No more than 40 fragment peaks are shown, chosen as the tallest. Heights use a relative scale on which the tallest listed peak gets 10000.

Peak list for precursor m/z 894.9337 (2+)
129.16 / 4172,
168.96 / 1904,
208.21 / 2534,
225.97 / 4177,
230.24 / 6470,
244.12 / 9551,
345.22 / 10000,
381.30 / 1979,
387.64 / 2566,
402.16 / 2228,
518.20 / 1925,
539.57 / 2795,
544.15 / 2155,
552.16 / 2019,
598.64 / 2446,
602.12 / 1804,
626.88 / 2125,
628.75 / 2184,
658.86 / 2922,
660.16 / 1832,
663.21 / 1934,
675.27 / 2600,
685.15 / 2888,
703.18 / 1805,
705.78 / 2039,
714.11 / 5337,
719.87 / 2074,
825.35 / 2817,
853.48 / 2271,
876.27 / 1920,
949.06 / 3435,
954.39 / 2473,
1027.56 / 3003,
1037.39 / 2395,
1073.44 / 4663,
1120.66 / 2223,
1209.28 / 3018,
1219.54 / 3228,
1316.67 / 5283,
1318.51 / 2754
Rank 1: TQDQPAGSKEDSVTTPK - 0.90
Mods: none; Molecular formula: C73H121N21O31; Precursor mass error: -0.5 ppm; Explained intensity: 44%; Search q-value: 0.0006; Protein match: Rho GTPase activating protein 23 (Arhgap23, F1M2D4); Species: Rattus norvegicus; Neutral mass: 1787.853 Da; Order not fixed by the main ion series: T1-Q2, D3-Q4, A6-K9, E10-T15, P16-K17
Fragment ions: {"y2": 244.12, "y8": 876.27, "y12": 1219.54, "y13": 1316.67, "y13^2": 658.86, "b2": 230.24, "y1-H2O": 129.16, "y2-H2O": 225.97, "b5-H2O": 552.16, "y3 or b3": 345.22, "y14-H2O^2 or b14-H2O^2": 714.11}

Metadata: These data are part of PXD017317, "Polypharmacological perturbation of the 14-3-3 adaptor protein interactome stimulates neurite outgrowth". Species sampled: Rattus norvegicus. Sample conditions: material: cortical neuron lysate; time: 7 days in vitro; extract: GST-14-3-3 epsilon pull-down. Digestion: trypsin. MS used: Orbitrap Fusion. Low-resolution MS/MS; allow 0.5 m/z on fragment masses.